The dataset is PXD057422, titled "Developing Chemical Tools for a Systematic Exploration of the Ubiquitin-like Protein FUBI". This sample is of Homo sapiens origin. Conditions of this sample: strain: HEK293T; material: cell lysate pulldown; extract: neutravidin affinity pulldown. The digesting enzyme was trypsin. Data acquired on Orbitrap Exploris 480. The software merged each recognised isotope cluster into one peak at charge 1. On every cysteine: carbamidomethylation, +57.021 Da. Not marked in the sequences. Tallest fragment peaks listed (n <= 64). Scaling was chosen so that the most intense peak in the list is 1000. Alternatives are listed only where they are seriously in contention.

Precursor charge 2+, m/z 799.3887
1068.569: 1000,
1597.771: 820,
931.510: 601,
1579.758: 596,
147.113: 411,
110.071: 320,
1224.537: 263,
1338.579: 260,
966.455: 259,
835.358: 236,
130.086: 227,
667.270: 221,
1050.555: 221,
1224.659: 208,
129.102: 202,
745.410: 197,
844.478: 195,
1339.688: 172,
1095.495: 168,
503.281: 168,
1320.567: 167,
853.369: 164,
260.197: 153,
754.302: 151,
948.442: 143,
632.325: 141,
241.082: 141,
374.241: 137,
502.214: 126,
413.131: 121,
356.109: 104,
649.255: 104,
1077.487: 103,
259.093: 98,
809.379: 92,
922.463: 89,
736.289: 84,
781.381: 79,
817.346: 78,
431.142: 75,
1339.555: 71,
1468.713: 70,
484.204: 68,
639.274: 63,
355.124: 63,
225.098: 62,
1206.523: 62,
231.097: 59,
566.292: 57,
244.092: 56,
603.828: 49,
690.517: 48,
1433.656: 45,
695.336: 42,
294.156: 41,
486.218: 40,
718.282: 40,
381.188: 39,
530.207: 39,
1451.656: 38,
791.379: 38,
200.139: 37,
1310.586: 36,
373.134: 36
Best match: EEDGVHSVIEENIK
Probability correct: 99%
Lower-ranked matches: none
Monoisotopic mass: 1596.7631 Da; Precursor error: -0.2 ppm; Explained intensity: 86%; Backbone bonds with an ion: 12 of 13; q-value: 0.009; From protein: Acetyl-CoA carboxylase 1 (ACACA, Q13085); Protein positions: 2280-2293; Termini: one end was not made by the enzyme; Order taken from the database: none
Fragment ions: immonium H (110.071); y1-H2O (129.102); y1-NH3 (130.086); y1 (147.113); internal HS (225.098); a2 (231.097); b2-H2O (241.082); internal EN (244.092); b2 (259.093); y2 (260.197); internal GVH (294.156); internal EEN-H2O (355.124); b3-H2O (356.109); internal EEN (373.134); y3 (374.241); internal GVHS (381.188); b4-H2O (413.131); b4 (431.142); internal IEEN (486.218); a5 (502.214); y4 (503.281); b5 (530.207); y11-H2O++ (603.828); y5 (632.325); a6 (639.274); b6-H2O (649.255); b6 (667.270); b7-H2O (736.289); y6 (745.410); b7 (754.302); b8-H2O (835.358); y7 (844.478); b8 (853.369); y8 (931.510); b9-H2O (948.442); b9 (966.455); y9-H2O (1050.555); y9 (1068.569); b10-H2O (1077.487); b10 (1095.495); b11-H2O (1206.523); b11 (1224.537); y11 (1224.659); a12 (1310.586); b12-H2O (1320.567); b12 (1338.579); y12 (1339.688); b13-H2O (1433.656); b13 (1451.656); p (1597.771)